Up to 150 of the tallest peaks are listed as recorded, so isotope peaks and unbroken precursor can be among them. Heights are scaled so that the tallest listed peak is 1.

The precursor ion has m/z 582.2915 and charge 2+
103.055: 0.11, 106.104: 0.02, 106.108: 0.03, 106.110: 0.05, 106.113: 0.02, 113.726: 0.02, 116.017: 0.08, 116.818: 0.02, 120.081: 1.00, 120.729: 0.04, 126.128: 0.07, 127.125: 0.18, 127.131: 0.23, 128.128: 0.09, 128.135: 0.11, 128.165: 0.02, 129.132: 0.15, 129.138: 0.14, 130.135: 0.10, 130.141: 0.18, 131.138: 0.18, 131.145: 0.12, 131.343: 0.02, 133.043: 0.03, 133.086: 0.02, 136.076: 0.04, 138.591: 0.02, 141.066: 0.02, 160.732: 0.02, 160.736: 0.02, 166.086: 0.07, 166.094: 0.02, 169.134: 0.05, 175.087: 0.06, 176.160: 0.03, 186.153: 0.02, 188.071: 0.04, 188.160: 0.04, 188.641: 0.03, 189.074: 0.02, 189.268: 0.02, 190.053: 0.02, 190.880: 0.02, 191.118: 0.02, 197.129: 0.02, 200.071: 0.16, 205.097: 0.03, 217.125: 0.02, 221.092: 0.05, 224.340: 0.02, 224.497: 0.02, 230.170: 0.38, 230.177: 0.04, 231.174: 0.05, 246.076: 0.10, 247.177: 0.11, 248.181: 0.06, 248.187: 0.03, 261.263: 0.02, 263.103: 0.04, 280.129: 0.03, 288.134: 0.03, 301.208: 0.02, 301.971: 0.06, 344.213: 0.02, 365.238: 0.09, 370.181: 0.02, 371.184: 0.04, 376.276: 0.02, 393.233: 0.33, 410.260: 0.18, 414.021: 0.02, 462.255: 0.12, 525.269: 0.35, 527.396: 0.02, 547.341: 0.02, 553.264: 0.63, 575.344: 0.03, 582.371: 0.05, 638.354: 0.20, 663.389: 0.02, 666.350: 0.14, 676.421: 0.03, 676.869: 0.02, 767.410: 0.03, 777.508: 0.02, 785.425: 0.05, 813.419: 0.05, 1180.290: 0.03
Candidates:
1) (tmt)-YC(cam)IFANF, 95%
Elemental formula: C53[13C]4H79N10[15N]O13S; Precursor error: +0.0 ppm; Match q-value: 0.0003; Precursor neutral mass: 1162.568 Da; Specificity: one end was not made by the enzyme; Stretches of unproven order: none
Peak labels: 120.081: F immonium; 126.128: reporter ion; 127.125: reporter ion; 127.131: reporter ion; 128.128: reporter ion; 128.135: reporter ion; 129.132: reporter ion; 129.138: reporter ion; 130.135: reporter ion; 130.141: reporter ion; 131.138: reporter ion; 131.145: reporter ion; 133.043: C(cam) immonium; 136.076: Y immonium; 166.086: y1; 230.170: whole tag; 231.174: whole tag+i; 263.103: y2-NH3; 280.129: y2; 365.238: a1; 393.233: b1; 525.269: a2; 553.264: b2; 638.354: a3; 666.350: b3; 785.425: a4; 813.419: b4

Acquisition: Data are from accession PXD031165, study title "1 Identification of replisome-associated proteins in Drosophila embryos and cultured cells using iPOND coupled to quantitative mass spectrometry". The sample under study is from Drosophila melanogaster. Conditions of this sample: material: whole embryos; time: 3-5 h after egg laying (post-MZT); extract: iPOND streptavidin pull-down of EdU-labelled nascent chromatin; multiplexed conditions: EdU pulse and thymidine chase replicates. Peptides were generated by digestion with trypsin. Fragmentation method: HCD.